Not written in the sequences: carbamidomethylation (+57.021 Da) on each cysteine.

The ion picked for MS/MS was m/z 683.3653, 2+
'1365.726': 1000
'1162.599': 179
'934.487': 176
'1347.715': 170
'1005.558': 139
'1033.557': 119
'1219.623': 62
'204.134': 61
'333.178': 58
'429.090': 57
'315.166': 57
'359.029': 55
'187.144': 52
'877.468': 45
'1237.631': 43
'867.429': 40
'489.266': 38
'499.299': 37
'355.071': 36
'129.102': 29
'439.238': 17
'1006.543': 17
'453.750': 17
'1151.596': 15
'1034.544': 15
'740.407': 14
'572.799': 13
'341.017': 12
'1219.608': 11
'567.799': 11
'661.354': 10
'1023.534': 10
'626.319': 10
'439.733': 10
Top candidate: TIQRPSGHGVEGK [very high]
Monoisotopic mass: 1364.7161 Da | Precursor error: -0.0 ppm | Explained intensity: 82% | Protein's organism: Trichoplusia ni | Order not shown by the fragments: T1-I2, P5-G7
Peak labels:
'1365.726': 1000 = precursor
'1162.599': 179 = b11
'934.487': 176 = b9
'1347.715': 170 = n/a
'1005.558': 139 = a10
'1033.557': 119 = b10
'1219.623': 62 = b12
'204.134': 61 = y2
'333.178': 58 = y3
'429.090': 57 = n/a
'315.166': 57 = y3-18
'359.029': 55 = n/a
'187.144': 52 = a2
'877.468': 45 = b8
'1237.631': 43 = n/a
'867.429': 40 = y9
'489.266': 38 = y5
'499.299': 37 = b4
'355.071': 36 = n/a
'129.102': 29 = y1-18
'439.238': 17 = b8^2
'1006.543': 17 = n/a
'453.750': 17 = n/a
'1151.596': 15 = y11
'1034.544': 15 = n/a
'740.407': 14 = b7
'572.799': 13 = b11-18^2
'341.017': 12 = n/a
'1219.608': 11 = n/a
'567.799': 11 = n/a
'661.354': 10 = n/a
'1023.534': 10 = y10
'626.319': 10 = y6
'439.733': 10 = n/a

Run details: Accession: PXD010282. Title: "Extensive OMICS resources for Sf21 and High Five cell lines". The study covers Spodoptera frugiperda and Trichoplusia ni. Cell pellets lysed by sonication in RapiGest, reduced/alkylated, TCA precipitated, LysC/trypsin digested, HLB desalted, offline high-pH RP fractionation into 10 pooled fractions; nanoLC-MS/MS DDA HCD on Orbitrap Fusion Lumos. Recorded for this sample: strain: High Five; material: cells; extract: tryptic peptides, high pH reversed-phase prefractionated; method: MaxQuant Andromeda peak list, HCD FTMS. Proteins were digested with trypsin. The peak lists were processed by MaxQuant, which moves fragments of known charge to their 1+ m/z.